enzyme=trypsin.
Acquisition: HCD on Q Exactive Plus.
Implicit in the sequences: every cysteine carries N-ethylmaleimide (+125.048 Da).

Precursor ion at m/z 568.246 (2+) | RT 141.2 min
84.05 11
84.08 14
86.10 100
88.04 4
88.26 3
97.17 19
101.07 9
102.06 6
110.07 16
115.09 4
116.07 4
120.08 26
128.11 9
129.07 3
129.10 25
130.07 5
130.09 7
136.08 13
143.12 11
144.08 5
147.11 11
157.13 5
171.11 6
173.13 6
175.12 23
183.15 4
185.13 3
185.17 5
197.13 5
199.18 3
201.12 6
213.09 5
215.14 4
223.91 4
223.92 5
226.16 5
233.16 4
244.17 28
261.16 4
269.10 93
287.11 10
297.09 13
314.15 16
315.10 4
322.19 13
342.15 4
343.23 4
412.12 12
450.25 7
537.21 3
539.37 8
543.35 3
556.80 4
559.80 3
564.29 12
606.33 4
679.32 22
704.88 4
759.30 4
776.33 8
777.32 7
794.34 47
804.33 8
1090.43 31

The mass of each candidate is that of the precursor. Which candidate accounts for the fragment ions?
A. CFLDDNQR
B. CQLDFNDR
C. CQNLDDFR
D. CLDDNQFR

D; CLDDNQFR. Matched b and y fragment ions: 1 for A, 1 for B, 2 for C and 7 for D.

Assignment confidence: high, 99%
Fragment assignments: 175.12: y1, 322.19: y2, 450.25: y3, 564.29: y4, 679.32: y5, 794.34: y6, 342.15: b2, 776.33: y6-H2O, 777.32: y6-NH3, 314.15: a2, 84.05: Q-NH3 immonium, 86.10: L/I immonium, 88.04: D immonium, 101.07: Q immonium, 120.08: F immonium